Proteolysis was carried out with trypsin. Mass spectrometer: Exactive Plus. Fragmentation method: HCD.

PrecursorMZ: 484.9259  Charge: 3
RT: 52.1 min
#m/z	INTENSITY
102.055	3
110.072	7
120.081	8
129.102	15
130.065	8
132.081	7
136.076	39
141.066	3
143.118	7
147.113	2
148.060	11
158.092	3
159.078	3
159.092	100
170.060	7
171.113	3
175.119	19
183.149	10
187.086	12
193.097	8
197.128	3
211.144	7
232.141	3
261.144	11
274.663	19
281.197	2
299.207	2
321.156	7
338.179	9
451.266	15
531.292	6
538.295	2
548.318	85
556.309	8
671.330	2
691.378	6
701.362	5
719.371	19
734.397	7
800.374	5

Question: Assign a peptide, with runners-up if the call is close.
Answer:
- KAVEAGYWPLYR [firm]

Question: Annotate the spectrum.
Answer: 175.119 (y1), 338.179 (y2), 451.266 (y3), 548.318 (y4), 274.663 (y4++), 734.397 (y5), 299.207 (b3), 556.309 (b6), 719.371 (b7), 158.092 (y1-NH3), 321.156 (y2-NH3), 531.292 (y4-NH3), 281.197 (b3-H2O), 538.295 (b6-H2O), 701.362 (b7-H2O), 691.378 (a7), 143.118 (internal-AV-CO), 171.113 (internal-AV), 183.149 (internal-PL-CO), 211.144 (internal-PL), 102.055 (immonium E), 136.076 (immonium Y), 159.092 (immonium W)